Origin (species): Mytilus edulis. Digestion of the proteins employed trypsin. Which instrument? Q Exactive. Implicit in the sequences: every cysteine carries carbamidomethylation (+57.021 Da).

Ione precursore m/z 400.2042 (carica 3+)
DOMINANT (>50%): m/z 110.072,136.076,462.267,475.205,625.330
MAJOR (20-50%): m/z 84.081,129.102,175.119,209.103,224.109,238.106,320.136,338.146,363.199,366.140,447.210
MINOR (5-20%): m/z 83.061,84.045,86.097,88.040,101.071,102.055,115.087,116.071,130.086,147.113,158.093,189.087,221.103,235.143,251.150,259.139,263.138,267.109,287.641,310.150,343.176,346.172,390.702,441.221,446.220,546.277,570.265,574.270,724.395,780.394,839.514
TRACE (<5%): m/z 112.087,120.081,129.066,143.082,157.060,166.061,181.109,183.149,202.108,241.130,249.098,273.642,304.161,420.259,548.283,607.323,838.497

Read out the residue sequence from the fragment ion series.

Precursor: m/z 400.2042; charge: 3+; neutral mass: 1197.591 Da.

Here is the y series, read from the C-terminus and starting from water plus a proton (19.018):
y1 175.119: +156.101 = R
y3 363.199: +188.080 = a gap that fits G + M, or S + T (order open)
y4 462.267: +99.068 = V
y5 625.330: +163.063 = Y
y6 724.395: +99.065 = V
What remains between the final y ion and the whole peptide (MH+)? 474.20 = an unresolved gap

b ladder, read from the N-terminal end, beginning with a proton (1.007):
b2 209.103: +208.096 = a gap that fits A + H (order open)
b3 338.146: +129.043 = E
b4 475.205: +137.059 = H
b5 574.270: +99.065 = V

Partial sequence: <208.096>EHVYV<188.080>R.

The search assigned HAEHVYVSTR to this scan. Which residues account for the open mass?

208.096: HA, 208.096 by calculation
188.080: ST, 188.080 by calculation
The peptide's calculated mass is 1197.589 Da.

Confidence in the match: confident
Peak assignments: {"84.045": "imm(E-H2O)", "102.055": "imm(E)", "110.072": "imm(H)", "112.087": "imm(R-NH3)", "136.076": "imm(Y)", "158.093": "y1-NH3", "175.119": "y1", "181.109": "a2", "189.087": "ST internal", "209.103": "b2", "235.143": "VY-CO internal", "238.106": "b4^2", "249.098": "EH-H2O internal", "259.139": "y2-NH3", "263.138": "VY internal", "267.109": "EH internal", "287.641": "b5^2", "304.161": "y5-H2O^2", "310.150": "a3", "320.136": "b3-H2O", "338.146": "b3", "346.172": "y3-NH3", "363.199": "y3", "447.210": "a4", "462.267": "y4", "475.205": "b4", "546.277": "a5", "574.270": "b5", "607.323": "y5-H2O", "625.330": "y5", "724.395": "y6"}